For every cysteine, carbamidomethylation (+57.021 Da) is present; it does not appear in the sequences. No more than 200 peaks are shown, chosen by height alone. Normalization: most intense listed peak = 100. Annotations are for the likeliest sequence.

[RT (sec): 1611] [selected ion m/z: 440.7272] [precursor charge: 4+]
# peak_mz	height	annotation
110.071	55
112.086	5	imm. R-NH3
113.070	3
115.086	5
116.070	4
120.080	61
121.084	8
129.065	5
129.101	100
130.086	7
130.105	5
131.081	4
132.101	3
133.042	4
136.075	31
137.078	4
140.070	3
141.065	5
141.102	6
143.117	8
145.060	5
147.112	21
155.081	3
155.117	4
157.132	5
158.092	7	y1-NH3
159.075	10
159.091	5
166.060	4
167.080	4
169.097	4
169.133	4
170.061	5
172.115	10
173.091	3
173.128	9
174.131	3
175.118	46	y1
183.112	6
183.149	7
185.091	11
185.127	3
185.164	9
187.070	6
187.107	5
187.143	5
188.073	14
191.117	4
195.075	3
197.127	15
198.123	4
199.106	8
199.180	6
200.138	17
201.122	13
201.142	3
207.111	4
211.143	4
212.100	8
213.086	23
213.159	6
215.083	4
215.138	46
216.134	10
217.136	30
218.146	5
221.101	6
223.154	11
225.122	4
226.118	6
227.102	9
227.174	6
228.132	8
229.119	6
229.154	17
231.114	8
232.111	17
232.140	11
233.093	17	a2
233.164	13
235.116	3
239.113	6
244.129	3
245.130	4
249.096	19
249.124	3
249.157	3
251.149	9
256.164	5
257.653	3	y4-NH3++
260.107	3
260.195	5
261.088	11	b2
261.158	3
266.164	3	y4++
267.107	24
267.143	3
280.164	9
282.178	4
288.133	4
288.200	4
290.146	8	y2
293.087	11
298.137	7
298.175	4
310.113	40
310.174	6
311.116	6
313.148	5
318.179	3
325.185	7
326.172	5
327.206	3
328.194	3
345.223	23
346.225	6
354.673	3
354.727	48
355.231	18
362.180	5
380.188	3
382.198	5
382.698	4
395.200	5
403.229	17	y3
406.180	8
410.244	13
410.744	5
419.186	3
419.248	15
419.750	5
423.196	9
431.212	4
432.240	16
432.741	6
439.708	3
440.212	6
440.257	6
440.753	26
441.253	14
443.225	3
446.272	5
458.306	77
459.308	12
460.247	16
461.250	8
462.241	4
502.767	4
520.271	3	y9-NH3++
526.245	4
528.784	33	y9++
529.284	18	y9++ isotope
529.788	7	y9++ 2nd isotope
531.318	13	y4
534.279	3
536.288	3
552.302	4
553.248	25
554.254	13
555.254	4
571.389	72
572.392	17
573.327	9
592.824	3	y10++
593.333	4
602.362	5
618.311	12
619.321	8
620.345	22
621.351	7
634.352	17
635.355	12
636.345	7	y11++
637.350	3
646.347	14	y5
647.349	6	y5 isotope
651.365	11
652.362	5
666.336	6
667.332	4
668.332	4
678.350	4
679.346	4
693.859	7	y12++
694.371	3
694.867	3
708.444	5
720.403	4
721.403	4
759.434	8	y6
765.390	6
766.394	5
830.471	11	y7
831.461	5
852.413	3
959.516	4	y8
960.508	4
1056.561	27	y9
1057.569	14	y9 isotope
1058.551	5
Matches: {"MEIDSKPEALDKLDR": 0.90}
PTMs: none | Molecular formula: C74H126N20O27S | Calculated mass: 1758.8822 Da | Precursor error: -1.4 ppm | Intensity explained: 14% | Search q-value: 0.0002 | Observed mass: 1758.880 Da | Order taken from the database: M1-E2

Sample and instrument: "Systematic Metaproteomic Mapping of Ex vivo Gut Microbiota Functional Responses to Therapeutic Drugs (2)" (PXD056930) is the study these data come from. Sample details: organism: human gut metagenome; material: feces (ex vivo cultured gut microbiota). The digest was prepared with trypsin. Instrument used: Orbitrap Exploris 480. Fragmentation used: HCD.